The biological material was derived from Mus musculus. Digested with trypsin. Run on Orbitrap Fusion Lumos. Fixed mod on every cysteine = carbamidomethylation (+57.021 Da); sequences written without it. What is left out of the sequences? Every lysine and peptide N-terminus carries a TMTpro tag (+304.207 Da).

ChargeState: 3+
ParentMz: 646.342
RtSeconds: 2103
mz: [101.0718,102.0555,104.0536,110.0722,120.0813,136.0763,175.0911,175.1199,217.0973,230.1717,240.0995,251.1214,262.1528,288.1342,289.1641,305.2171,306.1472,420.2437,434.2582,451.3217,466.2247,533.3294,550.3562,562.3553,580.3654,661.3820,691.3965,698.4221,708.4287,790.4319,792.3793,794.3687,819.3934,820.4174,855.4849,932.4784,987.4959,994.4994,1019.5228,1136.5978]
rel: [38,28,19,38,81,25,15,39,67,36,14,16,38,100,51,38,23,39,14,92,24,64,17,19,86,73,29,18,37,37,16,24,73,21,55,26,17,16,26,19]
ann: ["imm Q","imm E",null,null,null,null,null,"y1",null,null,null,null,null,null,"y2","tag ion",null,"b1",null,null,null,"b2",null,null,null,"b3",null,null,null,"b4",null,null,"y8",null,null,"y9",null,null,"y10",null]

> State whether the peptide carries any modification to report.
No modification to report.

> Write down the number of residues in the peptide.
15 residues long.

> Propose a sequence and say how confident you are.
DLQEQSLGASLSDNR (very likely)

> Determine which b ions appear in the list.
b1, b2, b3 and b4.

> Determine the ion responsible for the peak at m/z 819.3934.
That peak, m/z 819.3934, is y8: the last 8 residues (GASLSDNR), charge 1+.